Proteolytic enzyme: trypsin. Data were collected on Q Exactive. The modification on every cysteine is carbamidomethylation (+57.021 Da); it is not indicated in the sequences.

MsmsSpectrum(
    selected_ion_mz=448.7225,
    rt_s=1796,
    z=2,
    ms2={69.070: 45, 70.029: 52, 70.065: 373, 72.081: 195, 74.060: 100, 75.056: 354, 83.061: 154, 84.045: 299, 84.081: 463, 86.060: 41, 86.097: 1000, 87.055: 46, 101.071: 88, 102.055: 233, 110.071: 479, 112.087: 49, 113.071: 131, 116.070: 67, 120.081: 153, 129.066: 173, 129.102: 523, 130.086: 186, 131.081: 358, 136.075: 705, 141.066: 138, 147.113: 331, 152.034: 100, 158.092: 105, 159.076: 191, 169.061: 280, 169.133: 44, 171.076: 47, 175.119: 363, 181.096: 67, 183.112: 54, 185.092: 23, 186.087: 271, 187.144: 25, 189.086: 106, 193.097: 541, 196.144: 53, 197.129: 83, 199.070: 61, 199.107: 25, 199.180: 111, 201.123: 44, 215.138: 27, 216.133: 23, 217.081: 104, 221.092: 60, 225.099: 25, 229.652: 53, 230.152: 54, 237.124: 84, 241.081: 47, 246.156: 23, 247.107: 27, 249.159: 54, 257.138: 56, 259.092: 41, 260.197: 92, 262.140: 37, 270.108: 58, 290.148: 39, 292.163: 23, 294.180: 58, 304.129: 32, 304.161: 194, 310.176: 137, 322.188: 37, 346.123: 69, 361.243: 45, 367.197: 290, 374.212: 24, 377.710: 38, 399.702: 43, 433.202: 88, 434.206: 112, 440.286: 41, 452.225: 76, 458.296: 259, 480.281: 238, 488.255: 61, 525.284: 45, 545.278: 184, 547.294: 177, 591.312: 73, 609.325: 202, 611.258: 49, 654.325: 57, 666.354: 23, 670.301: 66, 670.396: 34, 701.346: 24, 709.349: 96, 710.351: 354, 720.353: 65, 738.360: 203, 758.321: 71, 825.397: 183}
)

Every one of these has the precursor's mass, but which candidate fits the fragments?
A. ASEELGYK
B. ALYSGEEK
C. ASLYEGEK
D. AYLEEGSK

Which one? A, ASEELGYK. Count of matched b and y ions: 8 for A, 2 for B, 4 for C and 2 for D.

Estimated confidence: 0.99
Annotation:
m/z 86.097: immonium L/I
m/z 136.075: immonium Y
m/z 129.102: y1-H2O
m/z 84.081: immonium K-NH3
m/z 131.081: a2
m/z 147.113: y1
m/z 84.045: immonium E-H2O
m/z 367.197: y3
m/z 480.281: y4
m/z 102.055: immonium E
m/z 738.360: y6
m/z 609.325: y5
m/z 159.076: b2
m/z 130.086: y1-NH3
m/z 825.397: y7
m/z 141.066: b2-H2O
m/z 310.176: y2
m/z 591.312: y5-H2O
m/z 346.123: int(SEE)
m/z 720.353: y6-H2O
m/z 270.108: b3-H2O
m/z 292.163: y2-H2O